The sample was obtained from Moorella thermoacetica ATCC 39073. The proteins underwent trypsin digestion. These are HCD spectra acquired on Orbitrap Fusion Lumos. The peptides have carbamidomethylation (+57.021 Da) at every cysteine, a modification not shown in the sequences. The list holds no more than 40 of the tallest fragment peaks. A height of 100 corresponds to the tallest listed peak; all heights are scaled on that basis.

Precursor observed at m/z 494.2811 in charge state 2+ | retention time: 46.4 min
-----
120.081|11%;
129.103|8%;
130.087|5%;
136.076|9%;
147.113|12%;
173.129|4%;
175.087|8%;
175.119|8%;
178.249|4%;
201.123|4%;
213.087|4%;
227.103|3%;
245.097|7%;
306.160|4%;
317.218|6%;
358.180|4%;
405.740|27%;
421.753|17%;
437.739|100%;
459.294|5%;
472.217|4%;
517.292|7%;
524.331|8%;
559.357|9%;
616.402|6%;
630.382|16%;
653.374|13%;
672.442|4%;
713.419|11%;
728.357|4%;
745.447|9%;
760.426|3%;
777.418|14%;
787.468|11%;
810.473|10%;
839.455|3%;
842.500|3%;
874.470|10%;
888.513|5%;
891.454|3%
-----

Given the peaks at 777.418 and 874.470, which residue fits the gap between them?
The difference is 97.052, which corresponds to proline (P), residue mass 97.053.

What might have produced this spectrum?
IPM(+15.99)IAEGLK
Conf.: confident

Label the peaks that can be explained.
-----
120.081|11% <?>;
129.103|8% <y1-H2O>;
130.087|5% <y1-NH3>;
136.076|9% <?>;
147.113|12% <y1>;
173.129|4% <?>;
175.087|8% <?>;
175.119|8% <?>;
178.249|4% <?>;
201.123|4% <?>;
213.087|4% <?>;
227.103|3% <?>;
245.097|7% <int(PM(+15.99))>;
306.160|4% <?>;
317.218|6% <y3>;
358.180|4% <b3>;
405.740|27% <y8-CH4SO(2+)>;
421.753|17% <?>;
437.739|100% <y8(2+)>;
459.294|5% <?>;
472.217|4% <?>;
517.292|7% <?>;
524.331|8% <?>;
559.357|9% <?>;
616.402|6% <?>;
630.382|16% <y6>;
653.374|13% <?>;
672.442|4% <?>;
713.419|11% <y7-CH4SO>;
728.357|4% <?>;
745.447|9% <?>;
760.426|3% <?>;
777.418|14% <y7>;
787.468|11% <?>;
810.473|10% <y8-CH4SO>;
839.455|3% <?>;
842.500|3% <?>;
874.470|10% <y8>;
888.513|5% <?>;
891.454|3% <?>
-----

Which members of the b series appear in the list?
b3.

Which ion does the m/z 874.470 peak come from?
m/z 874.470 = y8; the last 8 residues (PMIAEGLK), charge 1+.

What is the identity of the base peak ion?
The signal at m/z 437.739 corresponds to y8(2+), namely the last 8 residues (PMIAEGLK), charge 2+.